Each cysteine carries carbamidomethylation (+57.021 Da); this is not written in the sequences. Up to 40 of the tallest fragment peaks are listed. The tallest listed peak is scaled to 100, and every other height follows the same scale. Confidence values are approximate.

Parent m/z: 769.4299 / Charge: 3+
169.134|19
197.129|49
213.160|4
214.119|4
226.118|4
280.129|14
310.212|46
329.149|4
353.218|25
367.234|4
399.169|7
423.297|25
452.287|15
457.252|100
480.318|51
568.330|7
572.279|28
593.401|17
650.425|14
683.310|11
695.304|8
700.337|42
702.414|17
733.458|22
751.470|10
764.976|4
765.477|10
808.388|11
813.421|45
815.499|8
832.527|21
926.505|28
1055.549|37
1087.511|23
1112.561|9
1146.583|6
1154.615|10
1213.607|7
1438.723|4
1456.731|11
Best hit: (+26.02)-IGLLGLGTVGSGTVEILQDPQGR (confidence 90%)
Theoretical neutral mass: 2305.2642 Da | Precursor mass error: +1.6 ppm | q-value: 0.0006 | From protein: Homoserine dehydrogenase (hom, P52986) | Location: 5-27 | Taxon: Synechocystis sp. | Neutral mass: 2305.268 Da | Order taken from the database: I1-G2, G10-T13, P20-R23
Identified fragments: 457.25 -> y4; 572.28 -> y5; 700.34 -> y6; 813.42 -> y7; 926.51 -> y8; 1055.55 -> y9; 1154.62 -> y10; 1456.73 -> y14; 197.13 -> b2; 310.21 -> b3; 423.30 -> b4; 480.32 -> b5; 593.40 -> b6; 650.43 -> b7; 751.47 -> b8; 683.31 -> y6-NH3; 1438.72 -> y14-H2O; 733.46 -> b8-H2O; 832.53 -> b9-H2O; 169.13 -> a2; 226.12 -> internal PQ

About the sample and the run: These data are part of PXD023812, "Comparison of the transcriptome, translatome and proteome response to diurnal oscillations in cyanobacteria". Taxon: Synechocystis sp. PCC 6803 substr. GT-I. Sample details: strain: PCC 6803 substrain GT-I; material: cells; medium: BG-11; setting: turbidostat photobioreactor, artificial day-night light regime, 7% CO2. The protein sample was treated with trypsin for digestion. The spectra come from Q Exactive HF, and fragmentation was by HCD.